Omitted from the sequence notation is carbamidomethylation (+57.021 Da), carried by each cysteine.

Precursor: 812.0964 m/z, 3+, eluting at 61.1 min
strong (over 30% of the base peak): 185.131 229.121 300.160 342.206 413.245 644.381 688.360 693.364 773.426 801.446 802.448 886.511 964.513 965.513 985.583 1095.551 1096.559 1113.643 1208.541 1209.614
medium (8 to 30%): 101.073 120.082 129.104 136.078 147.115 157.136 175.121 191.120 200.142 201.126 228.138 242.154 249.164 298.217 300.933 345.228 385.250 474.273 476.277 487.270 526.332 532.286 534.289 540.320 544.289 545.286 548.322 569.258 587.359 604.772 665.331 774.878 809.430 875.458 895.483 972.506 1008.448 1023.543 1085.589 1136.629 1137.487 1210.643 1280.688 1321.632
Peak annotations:
175.121  y1 +R
345.228  y3 +AV
474.273  y4 +E
587.359  y5 +L
644.381  y6 +G
773.426  y7 +E
886.511  y8 +L
985.583  y9 +V
1113.643  y10 +Q
487.270  b4
1008.448  b8
1137.487  b9 +E
569.258  b9++
1208.541  b10 +A
604.772  b10++
1321.632  b11 +I
774.878  b13++ +QV
548.322  y10-H2O++
300.160  int LEG
101.073  imm. Q
136.078  imm. Y
Assignment: KINMEYNDEAIQVLEGLEAVR
Conf.: 0.99
Other candidates: none
Modified residues: none | Chemical formula: C105H172N28O36S | Share of listed intensity explained: 37% | Cleavages seen: 13 of 20 | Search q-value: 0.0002
Probably co-isolated: IDLAIMYLPDESIK (2+), giving y1 147.115, b2 229.121, b3 342.206, b4 413.245, y4 476.277, b5 526.332, y6 688.360, y7 801.446, y8 964.513, y9 1095.551

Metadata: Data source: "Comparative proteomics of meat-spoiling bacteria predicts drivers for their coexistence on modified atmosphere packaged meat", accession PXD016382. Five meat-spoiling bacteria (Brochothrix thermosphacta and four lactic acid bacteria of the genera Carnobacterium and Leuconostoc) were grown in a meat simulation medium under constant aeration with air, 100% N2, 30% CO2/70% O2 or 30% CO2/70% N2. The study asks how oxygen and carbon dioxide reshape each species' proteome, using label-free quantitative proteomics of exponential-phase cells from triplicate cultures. Sample details: material: bacterial cells; medium: meat simulation medium; time: exponential growth phase. The protease here was trypsin. The peptide ions were fragmented by HCD; the mass spectrometer was Q Exactive HF-X.